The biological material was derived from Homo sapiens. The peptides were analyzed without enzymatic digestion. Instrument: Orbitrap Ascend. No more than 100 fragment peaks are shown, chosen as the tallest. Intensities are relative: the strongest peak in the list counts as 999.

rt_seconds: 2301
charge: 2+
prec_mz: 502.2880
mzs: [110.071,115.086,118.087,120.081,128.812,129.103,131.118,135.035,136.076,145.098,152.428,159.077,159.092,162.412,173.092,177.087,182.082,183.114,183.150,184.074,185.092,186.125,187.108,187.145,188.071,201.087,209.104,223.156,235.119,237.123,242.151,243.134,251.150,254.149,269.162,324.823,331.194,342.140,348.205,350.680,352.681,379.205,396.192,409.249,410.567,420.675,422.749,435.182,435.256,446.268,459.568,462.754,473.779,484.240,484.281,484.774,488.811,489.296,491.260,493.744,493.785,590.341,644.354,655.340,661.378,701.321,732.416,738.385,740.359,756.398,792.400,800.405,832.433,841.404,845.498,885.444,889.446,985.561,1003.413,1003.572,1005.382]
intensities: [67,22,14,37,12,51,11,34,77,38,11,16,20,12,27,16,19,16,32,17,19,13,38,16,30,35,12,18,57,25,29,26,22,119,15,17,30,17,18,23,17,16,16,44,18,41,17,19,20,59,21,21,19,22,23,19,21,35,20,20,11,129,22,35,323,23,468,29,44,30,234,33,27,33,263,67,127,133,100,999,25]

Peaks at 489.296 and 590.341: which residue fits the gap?
gap=101.045; residue=threonine (T); residue mass=101.048

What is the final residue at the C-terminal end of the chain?
That is tryptophan (W).

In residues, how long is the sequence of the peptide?
Number of residues: 9.

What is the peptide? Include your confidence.
GTLAATKRW 99%

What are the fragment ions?
y3 = 489.296, y4 = 590.341, y5 = 661.378, y5²⁺ = 331.194, y6 = 732.416, y7 = 845.498, y8²⁺ = 473.779, b2 = 159.077, y5-NH3 = 644.354, b3-H2O = 254.149, precursor = 1003.572, immonium W = 159.092
Apparently also in the isolation window: IPHLVTHDA [z=2] - y3 = 342.140, b3 = 348.205, y6 = 655.340, y7 = 792.400